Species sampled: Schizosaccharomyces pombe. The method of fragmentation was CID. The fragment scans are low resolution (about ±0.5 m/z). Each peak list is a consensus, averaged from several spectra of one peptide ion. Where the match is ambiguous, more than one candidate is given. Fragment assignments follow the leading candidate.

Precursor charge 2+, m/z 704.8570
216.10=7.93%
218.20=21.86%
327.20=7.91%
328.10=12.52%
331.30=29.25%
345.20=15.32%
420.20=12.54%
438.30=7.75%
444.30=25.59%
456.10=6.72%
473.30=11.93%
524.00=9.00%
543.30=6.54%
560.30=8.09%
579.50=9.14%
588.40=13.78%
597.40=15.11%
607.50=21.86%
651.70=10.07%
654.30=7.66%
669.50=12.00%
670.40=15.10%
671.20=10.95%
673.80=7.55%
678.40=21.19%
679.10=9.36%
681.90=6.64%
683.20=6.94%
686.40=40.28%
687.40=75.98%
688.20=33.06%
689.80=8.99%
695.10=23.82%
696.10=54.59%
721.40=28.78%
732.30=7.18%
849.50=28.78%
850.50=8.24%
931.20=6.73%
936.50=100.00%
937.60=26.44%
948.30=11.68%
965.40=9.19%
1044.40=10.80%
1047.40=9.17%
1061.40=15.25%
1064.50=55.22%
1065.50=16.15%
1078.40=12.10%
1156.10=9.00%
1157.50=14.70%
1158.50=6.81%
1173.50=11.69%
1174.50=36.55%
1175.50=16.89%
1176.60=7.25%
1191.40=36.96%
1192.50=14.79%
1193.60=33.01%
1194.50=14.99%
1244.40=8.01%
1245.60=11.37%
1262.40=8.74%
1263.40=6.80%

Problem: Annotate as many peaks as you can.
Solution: y2 = 218.20, y3 = 331.30, y4 = 444.30, y5 = 607.50, y6 = 721.40, y7 = 849.50, y8 = 936.50, y9 = 1064.50, y10 = 1193.60, y10++ = 597.40, y11++ = 654.30, b2 = 216.10, b3 = 345.20, b4 = 473.30, b5 = 560.30, b8 = 965.40, b9 = 1078.40, b10 = 1191.40, b11 = 1262.40, b3-H2O = 327.20, b3-NH3 = 328.10, b4-NH3 = 456.10, b5-NH3 = 543.30, b6-H2O = 670.40, b8-NH3 = 948.30, b9-NH3 = 1061.40, b10-H2O = 1173.50, b10-NH3 = 1174.50, b11-NH3 = 1245.60, parent-H2O++ = 696.10, y7 13C = 850.50, y8 13C = 937.60, y9 13C = 1065.50, b10-NH3 13C = 1175.50, b10 13C = 1192.50, y10 13C = 1194.50, b11 13C = 1263.40

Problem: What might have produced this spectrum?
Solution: TNEQSQNYLIAK (0.99)